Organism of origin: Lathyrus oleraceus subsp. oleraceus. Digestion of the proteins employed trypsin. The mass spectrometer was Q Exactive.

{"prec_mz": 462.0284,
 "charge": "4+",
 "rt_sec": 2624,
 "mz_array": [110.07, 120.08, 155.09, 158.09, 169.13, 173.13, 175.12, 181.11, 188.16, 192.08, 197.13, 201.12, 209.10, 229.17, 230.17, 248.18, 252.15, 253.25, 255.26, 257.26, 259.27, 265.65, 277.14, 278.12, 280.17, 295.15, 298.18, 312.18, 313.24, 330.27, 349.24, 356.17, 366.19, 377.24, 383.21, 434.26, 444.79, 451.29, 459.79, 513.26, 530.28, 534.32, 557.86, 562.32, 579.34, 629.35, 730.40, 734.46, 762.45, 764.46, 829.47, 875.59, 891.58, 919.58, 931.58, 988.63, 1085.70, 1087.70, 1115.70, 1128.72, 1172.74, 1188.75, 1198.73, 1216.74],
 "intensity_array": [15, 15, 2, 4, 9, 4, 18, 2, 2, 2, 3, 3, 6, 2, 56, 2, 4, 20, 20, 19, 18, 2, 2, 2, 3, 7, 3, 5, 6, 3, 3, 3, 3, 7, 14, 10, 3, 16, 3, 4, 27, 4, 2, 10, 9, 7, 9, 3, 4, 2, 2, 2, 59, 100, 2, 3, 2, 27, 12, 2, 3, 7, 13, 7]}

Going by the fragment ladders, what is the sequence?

Precursor (4+) at m/z 462.0284: neutral mass 1844.084 Da.

In the y series, reading runs from the C-terminus and begins at water plus a proton (19.018):
y1 175.12: +156.10 = R
y2 312.18: +137.06 = H
y3 383.21: +71.03 = A
y4 530.28: +147.07 = F
y5 629.35: +99.07 = V
y6 730.40: +101.05 = T
y7 829.47: +99.07 = V
From: last y ion; to: whole peptide (MH+); difference: 1015.62 = a gap that this step does not resolve

Take a proton (1.007) as the start and read the b series from the N-terminus:
b1 377.24: +376.23 = F with the terminal +229.16
b2 434.26: +57.02 = G
b3 562.32: +128.06 = Q
b4 919.58: +357.26 = K(+229.16)
b6 1115.70: +196.12 = a gap, perhaps P + V
b7 1216.74: +101.04 = T

Across the two ladders, b 919.58 to the complement of y 829.47: 97.05 = P

Assigned peptide (tmt)-FGQK(tmt)PVTVFAHR, theoretical mass 1844.083 Da.

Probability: 99%
Marked peaks: 919.58 (b4), 891.58 (a4), 230.17 (intact tag), 530.28 (y4), 1087.70 (a6), 175.12 (y1), 451.29 (b4-H2O²⁺), 110.07 (imm(H)), 120.08 (imm(F)), 383.21 (y3), 1198.73 (b7-H2O), 1115.70 (b6), 434.26 (b2), 562.32 (b3), 169.13 (int(PV-CO)), 730.40 (y6), 295.15 (y2-NH3), 377.24 (b1), 629.35 (y5), 1216.74 (b7), 1188.75 (a7), 209.10 (int(AH)), 312.18 (y2), 534.32 (a3), 513.26 (y4-NH3), 158.09 (y1-NH3), 173.13 (int(VT-CO)), 366.19 (y3-NH3), 280.17 (int(PVT-H2O)), 349.24 (a1), 356.17 (int(FAH)), 197.13 (int(PV)), 201.12 (int(VT)), 298.18 (int(PVT)), 181.11 (int(AH-CO)), 265.65 (y4²⁺), 829.47 (y7)